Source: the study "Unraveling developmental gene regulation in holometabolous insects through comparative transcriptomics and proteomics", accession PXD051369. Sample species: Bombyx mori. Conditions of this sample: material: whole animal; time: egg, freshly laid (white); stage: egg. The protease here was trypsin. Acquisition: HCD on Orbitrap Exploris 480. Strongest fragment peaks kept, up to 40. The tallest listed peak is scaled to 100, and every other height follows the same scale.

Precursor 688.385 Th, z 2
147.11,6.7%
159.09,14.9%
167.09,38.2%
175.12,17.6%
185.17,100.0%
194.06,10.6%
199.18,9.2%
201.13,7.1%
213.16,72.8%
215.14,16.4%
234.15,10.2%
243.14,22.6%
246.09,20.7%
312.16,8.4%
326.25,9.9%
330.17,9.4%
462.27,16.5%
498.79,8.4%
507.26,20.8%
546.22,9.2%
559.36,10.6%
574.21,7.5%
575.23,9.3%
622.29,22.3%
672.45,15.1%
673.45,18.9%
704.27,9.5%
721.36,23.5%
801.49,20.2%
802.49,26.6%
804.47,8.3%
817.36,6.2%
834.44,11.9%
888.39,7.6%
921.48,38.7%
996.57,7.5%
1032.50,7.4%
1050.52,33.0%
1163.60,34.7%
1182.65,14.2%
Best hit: VIIESLVDC[+57.0215]LSK, confident, 99%
Elemental formula: C60H106N14O20S
Bond coverage: 9 of 11
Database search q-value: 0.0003
Precursor neutral mass: 1374.755 Da
Order not fixed by the main ion series: V1-I2, C9-L10
Peak assignments:
  147.11 y1
  234.15 y2
  507.26 y4
  622.29 y5
  721.36 y6
  834.44 y7
  921.48 y8
  1050.52 y9
  1163.60 y10
  213.16 b2
  326.25 b3
  1032.50 y9-H2O
  185.17 a2
  201.13 int. SL
  215.14 int. IE-CO
  243.14 int. IE
  312.16 int. IES-H2O
  330.17 int. IES